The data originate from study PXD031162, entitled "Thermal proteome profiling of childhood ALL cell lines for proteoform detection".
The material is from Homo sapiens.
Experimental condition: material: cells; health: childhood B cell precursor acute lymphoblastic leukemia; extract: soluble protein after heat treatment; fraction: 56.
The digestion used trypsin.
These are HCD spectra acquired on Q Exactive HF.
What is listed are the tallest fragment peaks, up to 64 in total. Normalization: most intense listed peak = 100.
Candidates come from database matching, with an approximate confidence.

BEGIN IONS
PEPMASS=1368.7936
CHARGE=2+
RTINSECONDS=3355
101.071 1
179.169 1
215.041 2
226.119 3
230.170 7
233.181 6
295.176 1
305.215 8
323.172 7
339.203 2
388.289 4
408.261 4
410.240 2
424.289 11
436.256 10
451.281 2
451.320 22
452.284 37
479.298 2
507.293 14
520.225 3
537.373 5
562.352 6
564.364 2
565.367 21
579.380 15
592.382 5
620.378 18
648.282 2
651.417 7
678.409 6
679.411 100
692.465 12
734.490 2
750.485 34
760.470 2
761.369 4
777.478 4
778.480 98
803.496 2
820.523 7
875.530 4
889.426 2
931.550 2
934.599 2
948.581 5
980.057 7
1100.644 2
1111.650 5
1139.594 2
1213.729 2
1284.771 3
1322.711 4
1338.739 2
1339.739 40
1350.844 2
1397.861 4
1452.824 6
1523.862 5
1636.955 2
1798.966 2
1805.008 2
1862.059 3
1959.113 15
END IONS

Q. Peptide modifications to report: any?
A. Yes, record a TMTpro tag on the N-terminus and a TMTpro tag on K18.

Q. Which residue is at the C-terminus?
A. Lysine [K].

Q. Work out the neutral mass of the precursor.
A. 2735.573 Da, from (m/z − 1.00728) × 2.

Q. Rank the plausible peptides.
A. [TMTpro]-FINVPPQIALPMYQQLQK[TMTpro] (0.99)

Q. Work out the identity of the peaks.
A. 101.07: Imm-Q; 226.12: int PQ; 305.22: intact tag; 323.17: int PPQ; 339.20: int PQI; 410.24: int PQIA; 424.29: a1; 436.26: int PPQI; 451.32: y1; 452.28: b1; 507.29: int PPQIA; 520.23: int PMYQ; 537.37: a2; 562.35: y2-NH3; 565.37: b2; 579.38: y2; 620.38: int PPQIAL; 648.28: int PMYQQ; 651.42: a3; 679.41: b3; 692.47: y3; 750.49: a4; 760.47: b4-H2O; 761.37: int PMYQQL; 778.48: b4; 803.50: y4-NH3; 820.52: y4; 875.53: b5; 931.55: y5-NH3; 948.58: y5; 980.06: y14++; 1100.64: b7; 1111.65: y6; 1213.73: b8; 1284.77: b9; 1322.71: y8-NH3; 1339.74: y8; 1397.86: b10; 1452.82: y9; 1523.86: y10; 1636.96: y11; 1862.06: y13; 1959.11: y14

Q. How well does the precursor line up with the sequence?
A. The computed m/z is 1368.7920; the error is therefore +1.2 ppm.

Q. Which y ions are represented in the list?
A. y1, y2, y3, y4, y5, y6, y8, y9, y10, y11, y13 and y14.